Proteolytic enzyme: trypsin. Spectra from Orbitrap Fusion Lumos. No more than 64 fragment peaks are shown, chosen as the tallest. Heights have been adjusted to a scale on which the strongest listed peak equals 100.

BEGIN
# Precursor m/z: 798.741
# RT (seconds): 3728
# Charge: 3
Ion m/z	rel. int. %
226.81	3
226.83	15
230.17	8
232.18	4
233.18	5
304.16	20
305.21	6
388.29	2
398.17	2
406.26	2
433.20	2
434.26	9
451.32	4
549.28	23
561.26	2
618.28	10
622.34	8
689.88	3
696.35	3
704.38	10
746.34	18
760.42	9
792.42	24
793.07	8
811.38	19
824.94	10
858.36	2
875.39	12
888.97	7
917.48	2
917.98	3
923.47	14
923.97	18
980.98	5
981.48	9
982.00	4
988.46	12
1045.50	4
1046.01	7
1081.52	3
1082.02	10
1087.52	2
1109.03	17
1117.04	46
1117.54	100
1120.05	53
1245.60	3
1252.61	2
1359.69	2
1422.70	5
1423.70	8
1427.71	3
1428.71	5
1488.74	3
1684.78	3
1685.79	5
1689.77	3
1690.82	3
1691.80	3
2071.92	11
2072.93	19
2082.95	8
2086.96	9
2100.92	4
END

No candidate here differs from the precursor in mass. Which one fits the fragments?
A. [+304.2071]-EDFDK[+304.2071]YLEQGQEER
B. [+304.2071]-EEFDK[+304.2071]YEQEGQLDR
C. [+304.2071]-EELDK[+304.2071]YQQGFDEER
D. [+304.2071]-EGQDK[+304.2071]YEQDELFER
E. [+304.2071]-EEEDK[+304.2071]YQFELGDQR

A; [+304.2071]-EDFDK[+304.2071]YLEQGQEER.

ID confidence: 99%
Identified fragments: 304.16: y2 +ER | 433.20: y3 +E | 561.26: y4 +Q | 618.28: y5 +G | 746.34: y6 +Q | 875.39: y7 +E | 988.46: y8 +L | 792.42: y10++ +K[+304.2071]Y | 923.47: y12++ +FD | 980.98: y13++ +D | 434.26: b1 +[+304.2071]-E | 549.28: b2 +D | 696.35: b3 +F | 811.38: b4 +D | 622.34: b5++ +K[+304.2071] | 760.42: b7++ +YL | 824.94: b8++ +E | 888.97: b9++ +Q | 917.48: b10++ +G | 858.36: y7-NH3 | 406.26: a1 | 793.07: p-NH3+++ | 305.21: cleaved tag | 917.98: b10++ isotope | 923.97: y12++ isotope | 981.48: y13++ isotope